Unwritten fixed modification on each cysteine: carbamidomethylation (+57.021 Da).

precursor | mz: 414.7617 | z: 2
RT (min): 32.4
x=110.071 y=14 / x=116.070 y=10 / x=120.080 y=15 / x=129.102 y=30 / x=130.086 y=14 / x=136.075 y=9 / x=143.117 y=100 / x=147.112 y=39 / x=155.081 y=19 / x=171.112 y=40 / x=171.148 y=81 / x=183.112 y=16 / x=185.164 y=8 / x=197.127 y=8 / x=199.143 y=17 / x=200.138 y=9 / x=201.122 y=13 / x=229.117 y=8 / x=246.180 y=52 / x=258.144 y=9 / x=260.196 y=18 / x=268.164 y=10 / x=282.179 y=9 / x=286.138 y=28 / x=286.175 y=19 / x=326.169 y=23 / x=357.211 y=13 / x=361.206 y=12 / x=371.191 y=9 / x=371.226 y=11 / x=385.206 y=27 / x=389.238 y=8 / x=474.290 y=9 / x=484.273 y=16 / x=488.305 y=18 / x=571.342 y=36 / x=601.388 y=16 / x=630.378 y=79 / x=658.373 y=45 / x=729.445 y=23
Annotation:
| m/z | ion |
|---|---|
| 147.11 | y1 +K |
| 260.20 | y2 +L |
| 488.31 | y4 +EV |
| 601.39 | y5 +I |
| 729.45 | y7 +AG |
| 171.11 | b2 +VA |
| 129.10 | y1-H2O |
| 130.09 | y1-NH3 |
| 143.12 | a2 |
| 200.14 | a3 |
| 371.19 | int. AGIE |
ID: VAGIEVLK - 90%; else VIQDLLK - 5%
Modified residues: none
Monoisotopic mass: 827.5117 Da
Error: -3.4 ppm
Specificity: one end was not made by the enzyme

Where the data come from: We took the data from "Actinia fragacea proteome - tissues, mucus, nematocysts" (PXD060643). Organism(s): Actinia fragacea. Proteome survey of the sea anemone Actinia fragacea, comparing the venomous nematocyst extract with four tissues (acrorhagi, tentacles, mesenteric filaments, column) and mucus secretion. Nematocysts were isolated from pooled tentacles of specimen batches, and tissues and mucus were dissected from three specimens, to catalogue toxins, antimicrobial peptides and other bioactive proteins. Sample conditions: extract: SDT buffer protein extract, trypsin digest. The protease here was trypsin. Fragmentation was carried out by HCD, with Q Exactive HF as the instrument.